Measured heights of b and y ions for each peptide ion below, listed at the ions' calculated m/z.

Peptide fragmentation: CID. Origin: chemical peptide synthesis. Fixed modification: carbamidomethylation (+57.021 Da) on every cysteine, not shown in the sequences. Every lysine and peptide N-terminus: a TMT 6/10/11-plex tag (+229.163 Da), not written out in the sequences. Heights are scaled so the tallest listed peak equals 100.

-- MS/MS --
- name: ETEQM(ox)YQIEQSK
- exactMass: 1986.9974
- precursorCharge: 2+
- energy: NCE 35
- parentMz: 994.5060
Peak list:
picco 359.2128: 23 (b1),
picco 376.2757: 35 (y1),
picco 460.2605: 21 (b2),
picco 463.3078: 36 (y2),
picco 562.8111: 1 (y7(2+)),
picco 589.3031: 51 (b3),
picco 591.3663: 69 (y3),
picco 636.3288: 1 (y8(2+)),
picco 700.3581: 3 (y9(2+)),
picco 717.3616: 90 (b4),
picco 720.4089: 100 (y4),
picco 764.8794: 3 (y10(2+)),
picco 815.4032: 3 (y11(2+)),
picco 833.4930: 61 (y5),
picco 864.3970: 21 (b5),
picco 1027.4603: 21 (b6),
picco 1124.6149: 59 (y7),
picco 1155.5189: 37 (b7),
picco 1268.6030: 34 (b8),
picco 1271.6503: 19 (y8),
picco 1397.6456: 36 (b9),
picco 1399.7089: 20 (y9),
picco 1525.7042: 15 (b10),
picco 1528.7515: 8 (y10),
picco 1612.7362: 12 (b11),
picco 1629.7992: 20 (y11)

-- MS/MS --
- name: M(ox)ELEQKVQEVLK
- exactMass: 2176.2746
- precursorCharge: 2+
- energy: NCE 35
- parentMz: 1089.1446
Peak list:
picco 376.2757: 83 (y1),
picco 377.2056: 15 (b1),
picco 472.8026: 4 (y6(2+)),
picco 489.3598: 78 (y2),
picco 506.2482: 8 (b2),
picco 588.4282: 68 (y3),
picco 617.3493: 2 (b6(2+)),
picco 619.3323: 7 (b3),
picco 651.4315: 6 (y7(2+)),
picco 666.8835: 4 (b7(2+)),
picco 715.4608: 37 (y8(2+)),
picco 717.4708: 38 (y4),
picco 730.9128: 5 (b8(2+)),
picco 748.3749: 20 (b4),
picco 779.9821: 14 (y9(2+)),
picco 795.4341: 19 (b9(2+)),
picco 836.5241: 74 (y10(2+)),
picco 845.5294: 100 (y5),
picco 876.4334: 9 (b5),
picco 901.0454: 84 (y11(2+)),
picco 944.5978: 66 (y6),
picco 1233.6913: 22 (b6),
picco 1301.8557: 34 (y7),
picco 1332.7598: 25 (b7),
picco 1429.9143: 44 (y8),
picco 1460.8184: 15 (b8),
picco 1558.9569: 26 (y9),
picco 1589.8610: 24 (b9),
picco 1672.0409: 19 (y10),
picco 1688.9293: 25 (b10),
picco 1801.0835: 10 (y11),
picco 1802.0134: 35 (b11)

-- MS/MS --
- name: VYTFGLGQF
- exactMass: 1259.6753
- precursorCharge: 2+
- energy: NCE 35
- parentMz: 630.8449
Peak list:
picco 294.1448: 5 (y2),
picco 329.2386: 3 (b1),
picco 351.1663: 21 (y3),
picco 464.2504: 5 (y4),
picco 492.3019: 17 (b2),
picco 521.2719: 21 (y5),
picco 593.3496: 17 (b3),
picco 668.3402: 10 (y6),
picco 740.4180: 35 (b4),
picco 769.3879: 8 (y7),
picco 797.4395: 58 (b5),
picco 910.5236: 100 (b6),
picco 932.4512: 3 (y8),
picco 967.5450: 18 (b7),
picco 1095.6036: 5 (b8)

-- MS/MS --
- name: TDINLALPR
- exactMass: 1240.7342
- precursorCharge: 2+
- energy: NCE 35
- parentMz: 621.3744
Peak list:
picco 175.1190: 1 (y1),
picco 272.1717: 14 (y2),
picco 331.2179: 8 (b1),
picco 385.2558: 6 (y3),
picco 446.2448: 84 (b2),
picco 456.2929: 10 (y4),
picco 559.3289: 9 (b3),
picco 569.3770: 8 (y5),
picco 673.3718: 32 (b4),
picco 683.4199: 14 (y6),
picco 786.4559: 20 (b5),
picco 796.5040: 100 (y7),
picco 857.4930: 59 (b6),
picco 911.5309: 20 (y8),
picco 970.5771: 64 (b7),
picco 1067.6299: 7 (b8)

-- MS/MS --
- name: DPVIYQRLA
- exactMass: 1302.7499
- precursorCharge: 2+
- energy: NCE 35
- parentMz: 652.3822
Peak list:
picco 345.1971: 61 (b1),
picco 359.2401: 2 (y3),
picco 442.2499: 1 (b2),
picco 487.2987: 2 (y4),
picco 541.3184: 17 (b3),
picco 551.3163: 49 (b7(2+)),
picco 607.8584: 10 (b8(2+)),
picco 654.4024: 3 (b4),
picco 763.4461: 6 (y6),
picco 817.4657: 10 (b5),
picco 862.5145: 2 (y7),
picco 945.5243: 5 (b6),
picco 959.5673: 100 (y8)

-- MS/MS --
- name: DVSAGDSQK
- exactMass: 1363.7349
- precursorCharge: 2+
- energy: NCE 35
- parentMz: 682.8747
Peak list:
picco 345.1971: 29 (b1),
picco 353.7003: 1 (y4(2+)),
picco 376.2757: 23 (y1),
picco 382.2110: 3 (y5(2+)),
picco 444.2656: 14 (b2),
picco 461.2456: 1 (y7(2+)),
picco 504.3343: 7 (y2),
picco 510.7798: 2 (y8(2+)),
picco 531.2976: 13 (b3),
picco 591.3663: 97 (y3),
picco 602.3347: 14 (b4),
picco 659.3562: 13 (b5),
picco 706.3933: 4 (y4),
picco 763.4147: 15 (y5),
picco 774.3831: 100 (b6),
picco 834.4518: 12 (y6),
picco 861.4152: 5 (b7),
picco 921.4839: 27 (y7),
picco 989.4737: 9 (b8),
picco 1020.5523: 16 (y8)

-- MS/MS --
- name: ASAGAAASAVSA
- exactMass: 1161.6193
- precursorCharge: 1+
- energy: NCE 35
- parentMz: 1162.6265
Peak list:
picco 459.2765: 2 (b3),
picco 516.2979: 7 (b4),
picco 587.3350: 13 (b5),
picco 647.3359: 2 (y8),
picco 658.3721: 28 (b6),
picco 704.3574: 2 (y9),
picco 729.4092: 37 (b7),
picco 816.4413: 32 (b8),
picco 862.4265: 3 (y11),
picco 887.4784: 44 (b9),
picco 986.5468: 83 (b10),
picco 1073.5789: 100 (b11)